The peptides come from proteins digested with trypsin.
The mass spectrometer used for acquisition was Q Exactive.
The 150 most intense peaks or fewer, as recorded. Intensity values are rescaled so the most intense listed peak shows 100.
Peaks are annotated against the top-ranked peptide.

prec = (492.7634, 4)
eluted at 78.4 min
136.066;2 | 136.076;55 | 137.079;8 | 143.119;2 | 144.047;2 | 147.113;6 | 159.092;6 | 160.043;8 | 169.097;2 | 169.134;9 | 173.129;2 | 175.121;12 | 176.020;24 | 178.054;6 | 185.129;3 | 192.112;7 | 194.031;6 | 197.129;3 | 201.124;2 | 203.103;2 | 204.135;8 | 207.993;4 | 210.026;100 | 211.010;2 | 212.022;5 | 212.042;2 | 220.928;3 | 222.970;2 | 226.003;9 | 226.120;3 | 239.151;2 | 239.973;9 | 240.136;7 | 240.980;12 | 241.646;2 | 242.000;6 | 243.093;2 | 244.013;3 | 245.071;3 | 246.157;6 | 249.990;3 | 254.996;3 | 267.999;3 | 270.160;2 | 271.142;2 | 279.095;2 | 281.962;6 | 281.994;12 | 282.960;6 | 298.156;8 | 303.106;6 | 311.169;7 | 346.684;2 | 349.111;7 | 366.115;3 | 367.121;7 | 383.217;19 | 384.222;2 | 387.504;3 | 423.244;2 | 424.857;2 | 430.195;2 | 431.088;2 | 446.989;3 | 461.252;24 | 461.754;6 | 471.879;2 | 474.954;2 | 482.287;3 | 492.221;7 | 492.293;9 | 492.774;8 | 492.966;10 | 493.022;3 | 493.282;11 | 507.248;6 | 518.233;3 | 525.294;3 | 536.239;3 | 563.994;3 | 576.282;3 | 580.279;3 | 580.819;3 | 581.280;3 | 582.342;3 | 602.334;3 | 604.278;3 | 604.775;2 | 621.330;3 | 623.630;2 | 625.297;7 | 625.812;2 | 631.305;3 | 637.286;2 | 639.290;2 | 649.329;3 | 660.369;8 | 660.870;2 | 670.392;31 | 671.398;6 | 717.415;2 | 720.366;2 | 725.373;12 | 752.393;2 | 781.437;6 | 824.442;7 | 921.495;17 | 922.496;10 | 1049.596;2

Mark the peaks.
175.121 y(1) +R, 246.157 y(2) +A, 383.217 y(3) +H, 192.112 y(3) 2+, 482.287 y(4) +V, 241.646 y(4) 2+, 725.373 y(6) +NE, 824.442 y(7) +V, 921.495 y(8) +P, 461.252 y(8) 2+, 1049.596 y(9) +K, 525.294 y(9) 2+, 660.369 y(12) 2+ +AAQ, 781.437 y(14) 2+ +EI, 563.994 y(15) 3+ +K, 423.244 y(15) 4+, 602.334 y(16) 3+ +D, 279.095 b(2) +YD, 536.239 b(4) +KE, 649.329 b(5) +I, 720.366 b(6) +A, 580.819 y(10)-NH3 2+, 518.233 b(4)-H2O, 631.305 b(5)-H2O, 621.330 a(5), 271.142 internal AAQ, 136.076 imm Y, 137.079 imm Y 13C, 384.222 y(3) 13C, 461.754 y(8) 2+ 13C, 660.870 y(12) 2+ 13C, 922.496 y(8) 13C

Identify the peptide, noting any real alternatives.
- YDKEIAAQKPVNEVHAR, very high